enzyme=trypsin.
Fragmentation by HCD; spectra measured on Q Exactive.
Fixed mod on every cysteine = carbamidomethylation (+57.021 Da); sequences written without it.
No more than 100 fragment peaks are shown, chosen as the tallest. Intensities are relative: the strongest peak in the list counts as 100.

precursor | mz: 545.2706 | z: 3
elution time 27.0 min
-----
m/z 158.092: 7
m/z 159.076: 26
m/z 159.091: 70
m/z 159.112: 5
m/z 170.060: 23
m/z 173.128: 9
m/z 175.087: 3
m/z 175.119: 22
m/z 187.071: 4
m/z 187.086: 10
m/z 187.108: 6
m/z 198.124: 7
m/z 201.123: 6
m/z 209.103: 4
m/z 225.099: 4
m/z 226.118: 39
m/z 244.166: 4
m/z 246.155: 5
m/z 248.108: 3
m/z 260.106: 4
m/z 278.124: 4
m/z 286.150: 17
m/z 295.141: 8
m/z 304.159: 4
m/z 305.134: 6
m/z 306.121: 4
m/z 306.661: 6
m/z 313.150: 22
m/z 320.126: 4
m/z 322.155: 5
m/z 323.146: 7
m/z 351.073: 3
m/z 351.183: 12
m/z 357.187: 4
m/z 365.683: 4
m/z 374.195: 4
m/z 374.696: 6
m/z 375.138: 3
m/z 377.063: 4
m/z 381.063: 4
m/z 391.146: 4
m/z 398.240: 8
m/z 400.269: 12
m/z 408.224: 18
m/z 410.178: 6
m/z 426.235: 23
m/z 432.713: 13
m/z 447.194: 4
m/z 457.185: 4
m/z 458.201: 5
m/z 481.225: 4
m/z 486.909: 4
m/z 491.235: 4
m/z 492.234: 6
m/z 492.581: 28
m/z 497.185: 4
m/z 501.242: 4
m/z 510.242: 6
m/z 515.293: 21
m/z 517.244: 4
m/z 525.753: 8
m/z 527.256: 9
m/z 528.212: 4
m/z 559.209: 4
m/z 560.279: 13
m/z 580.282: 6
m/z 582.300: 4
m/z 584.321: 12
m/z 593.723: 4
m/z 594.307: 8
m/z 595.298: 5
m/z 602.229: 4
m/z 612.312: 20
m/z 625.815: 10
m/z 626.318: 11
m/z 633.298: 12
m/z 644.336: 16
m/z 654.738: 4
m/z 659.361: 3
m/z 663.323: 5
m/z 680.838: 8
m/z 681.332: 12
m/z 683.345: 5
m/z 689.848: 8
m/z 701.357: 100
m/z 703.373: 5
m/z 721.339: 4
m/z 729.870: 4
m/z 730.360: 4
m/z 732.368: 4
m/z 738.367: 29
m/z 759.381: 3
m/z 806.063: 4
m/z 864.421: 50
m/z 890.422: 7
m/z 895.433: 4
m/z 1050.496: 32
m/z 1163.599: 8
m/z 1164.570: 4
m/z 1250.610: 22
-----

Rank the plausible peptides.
{"SAPQSIWYGEDRPK": "99%"}

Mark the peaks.
244.166 = y(2), 400.269 = y(3), 515.293 = y(4), 644.336 = y(5), 701.357 = y(6), 351.183 = y(6)++, 864.421 = y(7), 432.713 = y(7)++, 1050.496 = y(8), 525.753 = y(8)++, 1163.599 = y(9), 582.300 = y(9)++, 1250.610 = y(10), 625.815 = y(10)++, 689.848 = y(11)++, 738.367 = y(12)++, 492.581 = y(12)+++, 159.076 = b(2), 626.318 = y(5)-H2O, 683.345 = y(6)-H2O, 517.244 = y(8)-NH3++, 680.838 = y(11)-H2O++, 681.332 = y(11)-NH3++, 173.128 = int SI-CO, 187.071 = int GE, 198.124 = int PQ-CO, 201.123 = int SI, 226.118 = int PQ, 295.141 = int PQS-H2O, 313.150 = int PQS, 426.235 = int PQSI, 458.201 = int GEDR, 612.312 = int PQSIW, 159.091 = immonium W